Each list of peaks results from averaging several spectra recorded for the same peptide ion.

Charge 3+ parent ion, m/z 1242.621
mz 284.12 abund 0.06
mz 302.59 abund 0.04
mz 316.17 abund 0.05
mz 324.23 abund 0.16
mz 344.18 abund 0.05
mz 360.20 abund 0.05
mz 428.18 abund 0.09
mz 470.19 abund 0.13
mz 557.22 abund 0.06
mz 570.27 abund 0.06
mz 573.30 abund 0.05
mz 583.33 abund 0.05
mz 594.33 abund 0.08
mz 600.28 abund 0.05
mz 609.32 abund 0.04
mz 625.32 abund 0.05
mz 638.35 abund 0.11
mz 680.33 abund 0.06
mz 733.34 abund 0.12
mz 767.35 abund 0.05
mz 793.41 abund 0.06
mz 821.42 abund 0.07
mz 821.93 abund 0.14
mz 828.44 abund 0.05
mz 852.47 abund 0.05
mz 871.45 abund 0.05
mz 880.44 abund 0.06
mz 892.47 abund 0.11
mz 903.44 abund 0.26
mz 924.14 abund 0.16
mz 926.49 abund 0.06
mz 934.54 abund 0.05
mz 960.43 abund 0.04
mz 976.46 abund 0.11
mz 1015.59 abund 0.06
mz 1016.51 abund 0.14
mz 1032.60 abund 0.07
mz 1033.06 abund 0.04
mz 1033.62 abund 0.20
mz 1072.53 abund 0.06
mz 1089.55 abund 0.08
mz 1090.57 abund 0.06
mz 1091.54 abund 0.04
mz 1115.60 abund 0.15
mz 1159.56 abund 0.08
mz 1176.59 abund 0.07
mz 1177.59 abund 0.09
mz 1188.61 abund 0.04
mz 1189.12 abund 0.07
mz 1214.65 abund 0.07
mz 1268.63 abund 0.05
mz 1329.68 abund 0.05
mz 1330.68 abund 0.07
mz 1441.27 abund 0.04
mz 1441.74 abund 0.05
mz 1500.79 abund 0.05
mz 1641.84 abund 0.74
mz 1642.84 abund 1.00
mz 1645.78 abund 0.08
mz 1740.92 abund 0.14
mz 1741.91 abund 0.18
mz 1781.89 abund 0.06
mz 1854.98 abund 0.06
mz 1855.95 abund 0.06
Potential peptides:
1. ALMM(+15.99)STNN(+0.98)ILSPAN(+0.98)GEPIIVPSQDVVLGLYYMTR [weak]
2. ALMM(+15.99)STN(+0.98)NILSPAN(+0.98)GEPIIVPSQDVVLGLYYMTR [very weak]
3. ALMM(+15.99)STN(+0.98)N(+0.98)ILSPANGEPIIVPSQDVVLGLYYMTR [very weak]
The site of the modification is ambiguous.
Source protein: DNA-directed RNA polymerase subunit beta' (rpoC, P0A8T7)
Position in protein: 482-515
Organism: Escherichia coli
Peak labels for the first candidate: 284.12 -> internal PAN(+0.98), 316.17 -> b3, 324.23 -> internal PII, 428.18 -> internal PSQD, 470.19 -> internal PAN(+0.98)GE, 570.27 -> y4, 733.34 -> y5, 821.42 -> y14^2+, 903.44 -> y7, 1016.51 -> y8, 1115.60 -> y9, 1214.65 -> y10, 1329.68 -> y11, 1330.68 -> y11 iso1, 1641.84 -> y14, 1642.84 -> y14 iso1, 1740.92 -> y15, 1741.91 -> y15 iso1

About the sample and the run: Sample: Escherichia coli. Ion dissociation was performed by HCD.